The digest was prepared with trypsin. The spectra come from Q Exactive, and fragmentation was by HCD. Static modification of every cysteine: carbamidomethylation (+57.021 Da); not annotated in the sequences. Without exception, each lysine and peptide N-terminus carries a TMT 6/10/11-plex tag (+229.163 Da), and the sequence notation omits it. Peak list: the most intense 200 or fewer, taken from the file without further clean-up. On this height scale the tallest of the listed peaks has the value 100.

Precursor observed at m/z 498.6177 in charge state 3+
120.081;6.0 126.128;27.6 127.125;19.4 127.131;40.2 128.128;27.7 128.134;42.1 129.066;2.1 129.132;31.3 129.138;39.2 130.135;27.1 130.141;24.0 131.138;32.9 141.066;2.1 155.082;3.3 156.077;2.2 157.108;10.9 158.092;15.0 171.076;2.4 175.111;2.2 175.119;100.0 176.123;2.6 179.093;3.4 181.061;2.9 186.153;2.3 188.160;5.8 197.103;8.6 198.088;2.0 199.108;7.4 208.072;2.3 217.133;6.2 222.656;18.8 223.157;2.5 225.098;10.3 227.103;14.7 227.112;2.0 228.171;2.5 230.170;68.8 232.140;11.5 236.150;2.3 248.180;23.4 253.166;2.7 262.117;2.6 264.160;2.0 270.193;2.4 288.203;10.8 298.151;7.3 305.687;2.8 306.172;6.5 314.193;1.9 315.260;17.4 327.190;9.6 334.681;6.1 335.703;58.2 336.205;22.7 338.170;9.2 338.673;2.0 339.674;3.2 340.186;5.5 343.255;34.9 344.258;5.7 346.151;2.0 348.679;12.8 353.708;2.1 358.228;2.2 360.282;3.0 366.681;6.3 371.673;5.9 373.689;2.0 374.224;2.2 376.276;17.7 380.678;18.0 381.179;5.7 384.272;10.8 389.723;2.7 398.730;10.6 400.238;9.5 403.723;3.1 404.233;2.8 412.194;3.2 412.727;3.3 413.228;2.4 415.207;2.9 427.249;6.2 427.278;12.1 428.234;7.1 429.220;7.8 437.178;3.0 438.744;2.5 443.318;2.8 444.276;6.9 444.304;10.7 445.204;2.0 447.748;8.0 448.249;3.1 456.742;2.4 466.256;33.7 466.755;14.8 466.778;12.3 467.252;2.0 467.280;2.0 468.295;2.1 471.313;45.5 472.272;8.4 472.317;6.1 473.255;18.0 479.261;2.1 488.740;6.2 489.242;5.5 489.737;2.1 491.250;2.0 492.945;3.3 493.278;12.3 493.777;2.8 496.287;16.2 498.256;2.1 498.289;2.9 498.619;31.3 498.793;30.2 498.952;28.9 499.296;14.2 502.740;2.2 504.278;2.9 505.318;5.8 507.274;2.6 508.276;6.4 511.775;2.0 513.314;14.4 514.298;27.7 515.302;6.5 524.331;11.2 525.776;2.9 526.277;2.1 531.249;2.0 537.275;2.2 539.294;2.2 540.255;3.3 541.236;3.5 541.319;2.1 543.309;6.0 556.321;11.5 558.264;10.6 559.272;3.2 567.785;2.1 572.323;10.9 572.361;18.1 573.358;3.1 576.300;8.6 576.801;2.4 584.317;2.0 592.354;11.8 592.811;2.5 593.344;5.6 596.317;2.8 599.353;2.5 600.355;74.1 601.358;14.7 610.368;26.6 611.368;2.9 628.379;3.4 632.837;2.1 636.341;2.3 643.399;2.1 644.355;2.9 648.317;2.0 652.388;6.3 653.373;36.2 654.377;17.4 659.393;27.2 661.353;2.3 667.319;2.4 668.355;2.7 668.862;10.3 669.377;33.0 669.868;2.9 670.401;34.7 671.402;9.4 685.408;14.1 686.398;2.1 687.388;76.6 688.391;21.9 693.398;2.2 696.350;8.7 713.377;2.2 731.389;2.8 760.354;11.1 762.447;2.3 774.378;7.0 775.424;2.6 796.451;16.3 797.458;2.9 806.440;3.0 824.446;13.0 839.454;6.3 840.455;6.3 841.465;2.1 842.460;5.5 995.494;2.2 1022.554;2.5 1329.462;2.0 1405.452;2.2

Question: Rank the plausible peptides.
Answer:
  IQESHPELRR, 0.99

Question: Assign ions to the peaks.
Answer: 175.119 y_1, 687.388 b_4, 600.355 b_3, 230.170 cleaved tag, 335.703 y_5²⁺, 471.313 b_2, 128.134 tag reporter, 127.131 tag reporter, 129.138 tag reporter, 653.373 y_5-NH3, 343.255 b_1, 670.401 y_5, 669.377 b_4-H2O, 131.138 tag reporter, 129.132 tag reporter, 498.619 precursor³⁺, 498.952 precursor³⁺ 13C, 128.128 tag reporter, 126.128 tag reporter, 659.393 a_4, 130.135 tag reporter, 130.141 tag reporter, 336.205 y_5²⁺ 13C, 688.391 b_4 13C, 127.125 tag reporter, 222.656 y_3²⁺, 572.361 a_3, 315.260 a_1, 654.377 y_5-NH3 13C, 796.451 a_5, 496.287 internal-PELR, 158.092 y_1-NH3, 227.103 internal-PE, 601.358 b_3 13C, 824.446 b_5, 427.278 y_3-NH3, 556.321 y_4-NH3, 157.108 y_1-H2O, 444.304 y_3, 225.098 internal-SH, 327.190 y_5-NH3²⁺, 671.402 y_5 13C, 576.300 y_9²⁺, 197.103 internal-SH-CO, 447.748 y_7²⁺, 199.108 internal-PE-CO, 652.388 y_5-H2O, 472.317 b_2 13C, 344.258 b_1 13C, 340.186 internal-PEL, 492.945 precursor-NH3³⁺, 412.727 b_5²⁺, 448.249 y_7²⁺ 13C, 403.723 b_5-H2O²⁺, 806.440 b_5-H2O, 525.776 b_7²⁺, 797.458 a_5 13C, 443.318 a_2, 404.233 y_6²⁺, 176.123 y_1 13C, 438.744 y_7-H2O²⁺, 223.157 y_3²⁺ 13C, 413.228 b_5²⁺ 13C, 576.801 y_9²⁺ 13C, 270.193 internal-LR, 526.277 b_7²⁺ 13C, 567.785 y_9-NH3²⁺, 314.193 y_2-NH3

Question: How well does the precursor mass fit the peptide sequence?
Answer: The m/z calculates to 498.6177, so the error is 0.0 ppm.